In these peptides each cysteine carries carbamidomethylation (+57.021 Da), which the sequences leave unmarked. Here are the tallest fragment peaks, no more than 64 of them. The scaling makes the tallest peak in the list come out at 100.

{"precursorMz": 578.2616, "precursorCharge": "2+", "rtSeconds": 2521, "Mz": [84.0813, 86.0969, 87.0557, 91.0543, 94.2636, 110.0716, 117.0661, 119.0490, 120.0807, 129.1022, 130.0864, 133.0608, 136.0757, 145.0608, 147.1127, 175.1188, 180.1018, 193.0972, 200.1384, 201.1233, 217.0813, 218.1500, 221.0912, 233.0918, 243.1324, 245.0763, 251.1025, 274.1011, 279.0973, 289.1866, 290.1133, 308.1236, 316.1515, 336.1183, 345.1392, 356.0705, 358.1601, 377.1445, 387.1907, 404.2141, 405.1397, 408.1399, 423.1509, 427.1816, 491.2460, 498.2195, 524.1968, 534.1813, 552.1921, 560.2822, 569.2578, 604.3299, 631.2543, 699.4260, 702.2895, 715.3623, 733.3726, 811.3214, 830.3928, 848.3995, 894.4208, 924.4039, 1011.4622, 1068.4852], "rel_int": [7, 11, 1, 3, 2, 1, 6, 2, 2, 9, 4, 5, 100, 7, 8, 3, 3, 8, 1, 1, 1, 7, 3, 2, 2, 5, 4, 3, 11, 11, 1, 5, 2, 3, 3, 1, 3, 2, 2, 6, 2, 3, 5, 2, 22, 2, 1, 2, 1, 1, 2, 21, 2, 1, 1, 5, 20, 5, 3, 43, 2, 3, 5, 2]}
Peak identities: 136.08 -> Imm-Y; 848.40 -> y8; 491.25 -> y5; 604.33 -> y6; 733.37 -> y7; 86.10 -> Imm-L/I; 279.10 -> internal YD; 289.19 -> y3; 129.10 -> y1-H2O; 147.11 -> y1; 193.10 -> internal GY-CO; 84.08 -> Imm-K-NH3; 145.06 -> b2; 218.15 -> y2; 117.07 -> a2; 404.21 -> y4; 245.08 -> internal DE; 1011.46 -> y9; 423.15 -> b4; 715.36 -> y7-H2O; 308.12 -> b3; 251.10 -> internal YD-CO; 130.09 -> y1-NH3; 336.12 -> internal GYD; 408.14 -> internal YDE; 358.16 -> internal DEL; 830.39 -> y8-H2O; 221.09 -> internal GY; 345.14 -> internal SDAA; 274.10 -> internal SDA; 405.14 -> b4-H2O; 1068.49 -> y10; 569.26 -> p-H2O++; 387.19 -> y4-NH3; 243.13 -> internal EL; 316.15 -> internal LSD; 534.18 -> b5-H2O; 290.11 -> b3-H2O; 217.08 -> internal DE-CO; 201.12 -> y2-NH3; 200.14 -> y2-H2O; 524.20 -> a5; 552.19 -> b5
Proposed peptide: SGYDELSDAAK, 99%
Chemical formula: C48H74N12O21
Theoretical neutral mass: 1154.5091 Da
Precursor error: -0.4 ppm
Share of listed intensity explained: 89%
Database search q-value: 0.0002
Source protein: Thioredoxin family protein (PBR_1067, D8DUP7)
Protein's organism: Segatella baroniae
Order not shown by the fragments: none

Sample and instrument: Taxonomy: Segatella baroniae B14. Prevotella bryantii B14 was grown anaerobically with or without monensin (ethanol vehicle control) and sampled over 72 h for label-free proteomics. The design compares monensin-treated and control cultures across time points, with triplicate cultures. Sample details: strain: B14; material: cells; medium: M2-B. enzyme=trypsin. Acquisition details: instrument Q Exactive HF, fragmentation HCD.